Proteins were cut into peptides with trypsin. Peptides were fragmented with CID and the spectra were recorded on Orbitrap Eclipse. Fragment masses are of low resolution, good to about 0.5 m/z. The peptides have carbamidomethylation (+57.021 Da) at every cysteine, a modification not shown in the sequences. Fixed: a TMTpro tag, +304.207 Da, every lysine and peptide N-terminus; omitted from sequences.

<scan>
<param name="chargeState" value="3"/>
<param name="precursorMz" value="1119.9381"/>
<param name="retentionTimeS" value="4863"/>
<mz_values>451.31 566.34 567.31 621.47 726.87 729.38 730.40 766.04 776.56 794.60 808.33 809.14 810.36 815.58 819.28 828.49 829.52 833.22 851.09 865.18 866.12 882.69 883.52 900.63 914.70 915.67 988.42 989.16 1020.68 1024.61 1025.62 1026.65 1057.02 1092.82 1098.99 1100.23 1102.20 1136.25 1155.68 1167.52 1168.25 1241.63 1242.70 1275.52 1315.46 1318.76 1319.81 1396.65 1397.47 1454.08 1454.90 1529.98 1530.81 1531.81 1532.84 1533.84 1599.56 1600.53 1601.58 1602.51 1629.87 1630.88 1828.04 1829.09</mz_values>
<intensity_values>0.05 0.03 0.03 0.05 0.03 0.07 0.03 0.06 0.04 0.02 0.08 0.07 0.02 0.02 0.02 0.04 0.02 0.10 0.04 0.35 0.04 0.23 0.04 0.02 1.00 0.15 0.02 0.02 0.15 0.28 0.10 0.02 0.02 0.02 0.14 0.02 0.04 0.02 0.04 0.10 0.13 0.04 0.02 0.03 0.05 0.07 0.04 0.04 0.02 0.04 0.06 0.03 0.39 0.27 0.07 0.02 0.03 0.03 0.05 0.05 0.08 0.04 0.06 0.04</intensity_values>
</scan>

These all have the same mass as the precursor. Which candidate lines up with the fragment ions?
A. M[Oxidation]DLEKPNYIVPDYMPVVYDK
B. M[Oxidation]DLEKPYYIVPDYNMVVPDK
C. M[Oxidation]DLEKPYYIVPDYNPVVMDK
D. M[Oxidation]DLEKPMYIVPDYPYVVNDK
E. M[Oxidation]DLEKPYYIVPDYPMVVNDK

Answer: A, M[Oxidation]DLEKPNYIVPDYMPVVYDK.

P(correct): 0.99
Fragment annotation: 451.31 [y1] | 566.34 [y2] | 567.31 [b2] | 621.47 [b5++] | 729.38 [y3] | 730.40 [y3 iso1] | 766.04 [y10++] | 808.33 [b8++] | 815.58 [y11++] | 828.49 [y4] | 829.52 [y4 iso1] | 865.18 [b9++] | 914.70 [b10++] | 1020.68 [b12++] | 1024.61 [y6] | 1025.62 [y6 iso1] | 1102.20 [b13++] | 1155.68 [y7] | 1167.52 [b14++] | 1241.63 [b5] | 1242.70 [b5 iso1] | 1315.46 [b17++] | 1318.76 [y8] | 1319.81 [y8 iso1] | 1530.81 [y10] | 1531.81 [y10 iso1] | 1629.87 [y11] | 1630.88 [y11 iso1] | 1828.04 [b10] | 1829.09 [b10 iso1]